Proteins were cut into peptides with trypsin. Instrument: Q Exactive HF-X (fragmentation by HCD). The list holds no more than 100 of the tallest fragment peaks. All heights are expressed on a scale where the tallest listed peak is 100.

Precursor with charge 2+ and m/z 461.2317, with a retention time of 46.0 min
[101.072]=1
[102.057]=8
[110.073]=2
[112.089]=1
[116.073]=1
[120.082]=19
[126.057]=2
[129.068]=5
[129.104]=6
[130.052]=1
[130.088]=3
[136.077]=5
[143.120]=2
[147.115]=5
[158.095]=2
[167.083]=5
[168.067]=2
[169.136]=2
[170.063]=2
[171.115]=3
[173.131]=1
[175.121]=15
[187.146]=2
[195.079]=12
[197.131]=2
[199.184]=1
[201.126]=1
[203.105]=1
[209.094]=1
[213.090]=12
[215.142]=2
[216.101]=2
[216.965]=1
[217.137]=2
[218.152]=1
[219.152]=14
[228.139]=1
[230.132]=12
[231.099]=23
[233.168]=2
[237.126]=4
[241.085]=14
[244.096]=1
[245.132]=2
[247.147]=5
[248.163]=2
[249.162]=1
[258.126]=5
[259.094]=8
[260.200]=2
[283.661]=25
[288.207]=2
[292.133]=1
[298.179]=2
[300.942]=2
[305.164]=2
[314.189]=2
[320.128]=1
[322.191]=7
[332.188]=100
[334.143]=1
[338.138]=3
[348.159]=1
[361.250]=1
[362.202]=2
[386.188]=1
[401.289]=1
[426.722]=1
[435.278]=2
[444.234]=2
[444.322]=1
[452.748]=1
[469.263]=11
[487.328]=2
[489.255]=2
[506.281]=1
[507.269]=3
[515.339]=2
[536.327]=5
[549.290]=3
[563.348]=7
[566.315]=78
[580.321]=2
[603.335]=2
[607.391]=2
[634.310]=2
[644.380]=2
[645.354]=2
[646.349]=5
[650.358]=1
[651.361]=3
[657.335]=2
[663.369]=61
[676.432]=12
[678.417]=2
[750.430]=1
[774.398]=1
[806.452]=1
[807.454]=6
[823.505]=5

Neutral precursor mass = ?
920.449 Da, from (m/z − 1.00728) × 2.

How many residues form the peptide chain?
It contains 7 residues.

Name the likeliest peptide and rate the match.
EEPPFFR
Assignment confidence: secure, 99%

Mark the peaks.
175.121 y1
322.191 y2
469.263 y3
566.315 y4
283.661 y4(2+)
663.369 y5
332.188 y5(2+)
259.094 b2
158.095 y1-NH3
305.164 y2-NH3
549.290 y4-NH3
646.349 y5-NH3
774.398 y6-H2O
241.085 b2-H2O
338.138 b3-H2O
102.057 a1
231.099 a2
217.137 PF-CO internal
245.132 PF internal
489.255 PPFF internal
112.089 imm. R-NH3
120.082 imm. F

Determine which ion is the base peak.
The signal at m/z 332.188 corresponds to y5(2+), namely the last 5 residues (PPFFR), charge 2+.

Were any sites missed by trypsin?
No missed cleavages.